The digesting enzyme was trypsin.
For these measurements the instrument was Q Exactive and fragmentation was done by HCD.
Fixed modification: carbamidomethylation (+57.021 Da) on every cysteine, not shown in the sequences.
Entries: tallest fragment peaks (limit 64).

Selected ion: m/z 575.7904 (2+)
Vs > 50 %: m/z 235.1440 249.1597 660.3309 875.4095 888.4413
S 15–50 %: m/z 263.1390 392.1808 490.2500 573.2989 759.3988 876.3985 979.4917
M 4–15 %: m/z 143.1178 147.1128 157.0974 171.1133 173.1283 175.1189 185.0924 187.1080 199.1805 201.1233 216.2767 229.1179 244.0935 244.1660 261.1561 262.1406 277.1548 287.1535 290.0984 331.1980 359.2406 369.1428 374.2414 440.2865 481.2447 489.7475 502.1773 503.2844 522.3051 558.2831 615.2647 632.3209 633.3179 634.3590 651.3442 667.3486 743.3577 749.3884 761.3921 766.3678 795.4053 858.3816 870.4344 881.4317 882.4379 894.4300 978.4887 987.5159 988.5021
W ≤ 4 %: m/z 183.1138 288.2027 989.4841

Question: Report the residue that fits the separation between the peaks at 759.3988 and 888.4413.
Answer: Here the gap is 129.0425, a match for glutamate (E) with its residue mass of 129.0426.

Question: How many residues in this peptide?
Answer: The peptide has 10 residues.

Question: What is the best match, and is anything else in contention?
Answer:
* YVEVSPATER - 0.99

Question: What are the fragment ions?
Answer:
157.10	int. SP-CO
175.12	y1
185.09	int. SP
187.11	int. VS
201.12	int. VE-CO
229.12	int. VE
235.14	a2
263.14	b2
287.15	y5^2
392.18	b3
573.30	y5
660.33	y6
759.40	y7
870.43	y8-H2O
888.44	y8
987.52	y9
Likely interfering peptide: YIDQEELNK, 2+, precursor 576.28. Ions: y1 147.11, y2 261.16, b2 277.15, y3 374.24, y4 503.28, y5 632.32, y7 875.41